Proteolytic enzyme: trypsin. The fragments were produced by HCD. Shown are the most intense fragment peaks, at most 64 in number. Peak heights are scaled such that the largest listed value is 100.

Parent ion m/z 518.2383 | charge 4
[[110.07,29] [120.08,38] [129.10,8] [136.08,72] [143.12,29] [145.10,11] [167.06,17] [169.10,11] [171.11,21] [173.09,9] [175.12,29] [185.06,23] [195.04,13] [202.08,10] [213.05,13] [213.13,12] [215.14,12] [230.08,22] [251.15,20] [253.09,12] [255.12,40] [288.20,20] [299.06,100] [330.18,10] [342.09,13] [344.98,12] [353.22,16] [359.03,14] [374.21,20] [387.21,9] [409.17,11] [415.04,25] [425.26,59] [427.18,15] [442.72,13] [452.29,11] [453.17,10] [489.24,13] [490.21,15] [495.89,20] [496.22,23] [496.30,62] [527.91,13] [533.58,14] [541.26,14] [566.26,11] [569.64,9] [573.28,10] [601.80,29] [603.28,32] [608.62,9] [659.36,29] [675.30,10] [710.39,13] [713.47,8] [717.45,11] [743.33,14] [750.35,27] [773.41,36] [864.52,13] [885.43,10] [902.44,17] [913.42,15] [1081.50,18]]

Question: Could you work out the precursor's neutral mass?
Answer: Applying (m/z − 1.00728) × 4 yields 2068.924 Da.

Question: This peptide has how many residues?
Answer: 17 amino acid residues.

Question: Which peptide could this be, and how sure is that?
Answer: DNELLHDAEMENYAHLR (prob. 99%)

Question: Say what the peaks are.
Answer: 175.12 -> y1; 288.20 -> y2; 425.26 -> y3; 213.13 -> y3 2+; 496.30 -> y4; 659.36 -> y5; 330.18 -> y5 2+; 773.41 -> y6; 387.21 -> y6 2+; 902.44 -> y7; 743.33 -> y12 2+; 495.89 -> y12 3+; 533.58 -> y13 3+; 230.08 -> b2; 885.43 -> y7-NH3; 442.72 -> y7-H2O 2+; 213.05 -> b2-NH3; 342.09 -> b3-NH3; 202.08 -> a2; 453.17 -> internal HDAE; 110.07 -> imm(H); 136.08 -> imm(Y); 496.22 -> y12 3+ isotope

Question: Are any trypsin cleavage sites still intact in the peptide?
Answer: None were missed.

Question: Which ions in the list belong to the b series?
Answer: b2.

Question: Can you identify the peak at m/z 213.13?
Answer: m/z 213.13 is labelled y3 2+, which refers to the last 3 residues (HLR), charge 2+.